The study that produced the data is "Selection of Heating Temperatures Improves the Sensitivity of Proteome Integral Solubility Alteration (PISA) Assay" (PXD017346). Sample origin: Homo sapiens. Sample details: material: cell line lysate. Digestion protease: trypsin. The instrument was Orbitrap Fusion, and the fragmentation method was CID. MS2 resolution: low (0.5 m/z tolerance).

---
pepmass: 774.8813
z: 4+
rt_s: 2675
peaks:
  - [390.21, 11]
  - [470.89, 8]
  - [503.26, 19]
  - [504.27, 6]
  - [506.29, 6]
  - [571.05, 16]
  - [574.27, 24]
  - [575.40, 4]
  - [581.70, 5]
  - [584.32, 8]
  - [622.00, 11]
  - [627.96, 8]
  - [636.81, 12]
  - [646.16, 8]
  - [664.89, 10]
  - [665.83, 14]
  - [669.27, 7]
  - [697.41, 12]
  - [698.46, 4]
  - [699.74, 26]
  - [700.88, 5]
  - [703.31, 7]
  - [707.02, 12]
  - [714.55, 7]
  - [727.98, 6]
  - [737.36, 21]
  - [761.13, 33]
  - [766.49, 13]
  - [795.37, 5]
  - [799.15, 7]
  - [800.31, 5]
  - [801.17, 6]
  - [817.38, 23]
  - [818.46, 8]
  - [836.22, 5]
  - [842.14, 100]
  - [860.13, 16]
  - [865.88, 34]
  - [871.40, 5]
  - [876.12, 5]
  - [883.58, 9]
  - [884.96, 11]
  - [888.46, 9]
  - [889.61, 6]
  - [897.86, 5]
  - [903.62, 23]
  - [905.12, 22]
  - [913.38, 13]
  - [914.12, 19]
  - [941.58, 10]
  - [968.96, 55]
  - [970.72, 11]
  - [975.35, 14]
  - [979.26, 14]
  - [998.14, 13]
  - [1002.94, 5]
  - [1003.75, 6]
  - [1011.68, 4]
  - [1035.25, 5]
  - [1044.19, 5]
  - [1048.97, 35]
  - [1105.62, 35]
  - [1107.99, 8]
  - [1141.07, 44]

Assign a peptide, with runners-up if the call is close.
[TMT6plex]-PAWLWGAEMGANEHGVC[Carbamidomethyl]IANEAINTR
Chance of being right: 0.99

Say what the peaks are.
968.96 = b16^2+; 1048.97 = b17^2+; 574.27 = y5; 817.38 = y7; 503.26 = y4; 979.26 = y18^2+; 913.38 = y17^2+; 697.41 = b4; 390.21 = y3; 884.96 = y16^2+; 883.58 = b5; 888.46 = y8; 1107.99 = y21^2+; 818.46 = y7 M+1; 584.32 = b3; 703.31 = y6; 727.98 = y13^2+; 889.61 = y8 M+1; 504.27 = y4 M+1; 871.40 = y8-NH3; 575.40 = y5 M+1; 698.46 = b4 M+1; 1011.68 = b7

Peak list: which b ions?
b3, b4, b5, b7, b16 and b17.

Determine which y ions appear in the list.
y3, y4, y5, y6, y7, y8, y13, y16, y17, y18 and y21.

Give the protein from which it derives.
Secernin-1 (SCRN1, Q12765), residues 73 to 98.